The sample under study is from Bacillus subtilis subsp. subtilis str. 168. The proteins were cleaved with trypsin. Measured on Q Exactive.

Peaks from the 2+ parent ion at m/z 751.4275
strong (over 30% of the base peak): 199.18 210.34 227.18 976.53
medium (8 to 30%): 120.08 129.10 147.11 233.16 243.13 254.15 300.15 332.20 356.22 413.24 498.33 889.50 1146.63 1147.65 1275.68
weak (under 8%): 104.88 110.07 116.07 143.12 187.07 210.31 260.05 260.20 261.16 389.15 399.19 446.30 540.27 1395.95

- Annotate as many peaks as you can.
  147.11  y1
260.20  y2
446.30  y4
889.50  y8
976.53  y9
1146.63  y11
1275.68  y12
227.18  b2
356.22  b3
413.24  b4
129.10  y1-H2O
199.18  a2
187.07  EG internal
243.13  LE internal
300.15  LEG internal

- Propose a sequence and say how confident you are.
  LLEGISSNLESVLK [99%]